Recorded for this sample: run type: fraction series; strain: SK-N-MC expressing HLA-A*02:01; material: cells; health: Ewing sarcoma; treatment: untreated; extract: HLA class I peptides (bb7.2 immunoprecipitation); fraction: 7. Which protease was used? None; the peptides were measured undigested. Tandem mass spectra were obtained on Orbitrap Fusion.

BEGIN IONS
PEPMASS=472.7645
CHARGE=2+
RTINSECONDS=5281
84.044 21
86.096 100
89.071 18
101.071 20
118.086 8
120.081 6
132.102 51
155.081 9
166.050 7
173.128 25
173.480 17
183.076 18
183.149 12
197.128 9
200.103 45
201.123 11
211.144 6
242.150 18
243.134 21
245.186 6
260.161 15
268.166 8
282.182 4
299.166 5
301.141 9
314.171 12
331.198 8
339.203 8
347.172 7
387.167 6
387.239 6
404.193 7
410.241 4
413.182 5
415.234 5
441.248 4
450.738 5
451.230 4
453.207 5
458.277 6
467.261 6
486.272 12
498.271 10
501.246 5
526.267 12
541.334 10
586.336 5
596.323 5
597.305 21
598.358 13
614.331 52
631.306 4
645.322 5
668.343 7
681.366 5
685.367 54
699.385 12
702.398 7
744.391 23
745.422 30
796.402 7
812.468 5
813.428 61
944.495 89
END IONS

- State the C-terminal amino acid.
  L/I, that is, leucine or isoleucine.

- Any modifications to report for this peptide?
  Negative.

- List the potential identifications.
  AQFGPLAQL (very strong)

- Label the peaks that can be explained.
  86.096: L/I immonium
813.428: b8
685.367: b7
614.331: b6
132.102: y1
200.103: b2
745.422: y7
84.044: Q-NH3 immonium
597.305: b6-NH3
243.134: y2-NH3
101.071: Q immonium
242.150: y2-H2O
183.076: b2-NH3
260.161: y2
598.358: y6
314.171: y3-NH3
183.149: PL-CO internal
541.334: y5
155.081: GP internal
331.198: y3
268.166: GPL internal
339.203: GPLA internal
347.172: b3
668.343: b7-NH3
404.193: b4
796.402: b8-NH3
387.167: b4-NH3
211.144: PL internal
120.081: F immonium
415.234: FGPL internal
586.336: a6
596.323: b6-H2O
501.246: b5
282.182: PLA internal
410.241: PLAQ internal

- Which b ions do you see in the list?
  b2, b3, b4, b5, b6, b7 and b8.